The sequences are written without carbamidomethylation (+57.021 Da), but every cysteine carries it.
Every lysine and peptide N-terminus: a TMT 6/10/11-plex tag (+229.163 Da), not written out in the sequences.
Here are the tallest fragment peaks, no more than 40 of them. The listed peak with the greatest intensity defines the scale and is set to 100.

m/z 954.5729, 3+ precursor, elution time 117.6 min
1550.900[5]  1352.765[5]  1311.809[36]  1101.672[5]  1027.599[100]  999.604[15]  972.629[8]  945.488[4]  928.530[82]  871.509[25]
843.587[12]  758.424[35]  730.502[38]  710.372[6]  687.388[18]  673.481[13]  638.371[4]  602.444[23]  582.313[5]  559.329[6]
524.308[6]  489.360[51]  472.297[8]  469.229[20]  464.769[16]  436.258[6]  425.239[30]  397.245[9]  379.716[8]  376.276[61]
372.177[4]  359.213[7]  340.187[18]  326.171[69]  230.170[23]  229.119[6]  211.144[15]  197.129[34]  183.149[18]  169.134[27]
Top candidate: ELSQALGVPVEVVPLEELGAILK
Confidence: high, 99%
Alternatives: n/a
Elemental formula: C126[13C]8H227N27[15N]2O38; Precursor mass error: +1.3 ppm; Intensity explained: 94%; Bond coverage: 18 of 22; Source protein: Transcriptional regulator, GntR family (Synpcc7942_0090, Q31S47); Position in protein: 156-178; Taxon: Synechococcus elongatus; Neutral mass: 2860.697 Da
Assignments: 169.134 internal VP-CO; 183.149 internal PL-CO; 197.129 internal VP; 211.144 internal PL; 229.119 internal VE; 230.170 tag ion; 326.171 internal PVE; 340.187 internal PLE; 359.213 b1; 372.177 internal LEE; 376.276 y1; 425.239 internal VPVE; 469.229 internal PLEE; 472.297 b2; 489.360 y2; 524.308 internal PVEVV; 559.329 b3; 582.313 internal PLEEL; 602.444 y3; 673.481 y4; 687.388 b4; 730.502 y5; 758.424 b5; 843.587 y6; 871.509 b6; 928.530 b7; 972.629 y7; 999.604 a8; 1027.599 b8; 1101.672 y8; 1311.809 y10; 1352.765 b11; 1550.900 b13

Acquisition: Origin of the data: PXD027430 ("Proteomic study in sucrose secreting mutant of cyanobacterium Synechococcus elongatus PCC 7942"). The sample was sourced from Synechococcus elongatus PCC 7942 = FACHB-805. Recorded for this sample: strain: PCC 7942. Proteins were cut into peptides with trypsin. The instrument was Q Exactive HF.